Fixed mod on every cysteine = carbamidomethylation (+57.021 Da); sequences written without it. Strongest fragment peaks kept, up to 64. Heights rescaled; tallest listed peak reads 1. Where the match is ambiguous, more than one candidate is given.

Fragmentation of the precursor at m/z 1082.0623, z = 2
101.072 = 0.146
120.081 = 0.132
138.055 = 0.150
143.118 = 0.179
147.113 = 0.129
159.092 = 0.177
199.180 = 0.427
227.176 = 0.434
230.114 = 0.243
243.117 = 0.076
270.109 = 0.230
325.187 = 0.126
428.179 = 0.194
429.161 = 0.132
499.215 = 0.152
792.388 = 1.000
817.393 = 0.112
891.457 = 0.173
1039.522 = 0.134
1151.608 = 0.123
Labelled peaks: 792.39 = y7, 227.18 = b2, 199.18 = a2, 230.11 = internal-TQ, 270.11 = internal-PGD, 428.18 = internal-PTND, 159.09 = Imm-W, 891.46 = y8, 499.22 = internal-PTNDA, 101.07 = Imm-Q, 120.08 = Imm-F, 147.11 = y1, 1151.61 = y10
ID: LLTQPGDWTLFVPTNDAFK
Assignment confidence: probable
Modified residues: none
Formula: C102H151N23O29
Calculated mass: 2162.1048 Da
Error: +2.4 ppm
Matched intensity: 80%
Cleavages seen: 5 of 18
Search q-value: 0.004
Protein match: Periostin (POSTN, F6Y0G5)
Protein positions: 524-542
Protein's organism: Equus caballus
Measured neutral mass: 2162.110 Da
Peptide ends: one end was not made by the enzyme
Residues the ladder does not order: T3-T9, L10-F11, P13-F18

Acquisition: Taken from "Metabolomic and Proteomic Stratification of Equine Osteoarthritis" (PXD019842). The sample was prepared from Equus caballus. Conditions of this sample: material: synovial fluid; extract: ProteoMiner depleted. Peptides were produced with trypsin as the protease. For these measurements the instrument was Q Exactive.